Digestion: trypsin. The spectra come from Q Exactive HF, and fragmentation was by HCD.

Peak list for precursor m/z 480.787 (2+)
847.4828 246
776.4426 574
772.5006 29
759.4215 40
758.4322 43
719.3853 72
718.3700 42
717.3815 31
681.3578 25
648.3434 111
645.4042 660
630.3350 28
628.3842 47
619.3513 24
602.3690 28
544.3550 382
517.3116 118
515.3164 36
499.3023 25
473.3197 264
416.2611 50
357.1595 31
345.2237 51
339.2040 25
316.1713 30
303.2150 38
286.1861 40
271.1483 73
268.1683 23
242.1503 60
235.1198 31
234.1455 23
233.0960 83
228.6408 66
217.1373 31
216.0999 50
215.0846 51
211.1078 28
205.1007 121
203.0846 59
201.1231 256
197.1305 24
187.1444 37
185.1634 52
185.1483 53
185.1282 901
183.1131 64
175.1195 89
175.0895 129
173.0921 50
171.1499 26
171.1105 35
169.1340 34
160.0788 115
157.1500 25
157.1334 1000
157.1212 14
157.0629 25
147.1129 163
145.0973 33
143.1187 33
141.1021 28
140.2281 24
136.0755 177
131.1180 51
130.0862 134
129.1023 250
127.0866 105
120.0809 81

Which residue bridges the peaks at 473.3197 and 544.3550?
A difference of 71.0353 is observed; it matches alanine (A), residue mass 71.0371.

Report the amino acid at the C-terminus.
Lysine (K).

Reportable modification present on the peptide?
No, there is none to report.

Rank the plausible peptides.
- LAMTAGIRK (0.99)

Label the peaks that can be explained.
y1-H2O: 129.1023
y1-NH3: 130.0862
internal-TA-CO: 145.0973
y1: 147.1129
a2: 157.1334
internal-TA: 173.0921
internal-AM-CO: 175.0895
b2: 185.1282
internal-AM: 203.0846
internal-MT-CO: 205.1007
internal-MT-H2O: 215.0846
internal-MT: 233.0960
internal-AGI: 242.1503
y2-NH3: 286.1861
y2: 303.2150
b3: 316.1713
y4: 473.3197
y5: 544.3550
y6-NH3: 628.3842
y6: 645.4042
y7-H2O: 758.4322
y7-NH3: 759.4215
y7: 776.4426
y8: 847.4828

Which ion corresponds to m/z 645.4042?
Ion: y6. m/z: 645.4042. Corresponds to the last 6 residues (TAGIRK), charge 1+.

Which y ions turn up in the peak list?
y1, y2, y4, y5, y6, y7 and y8.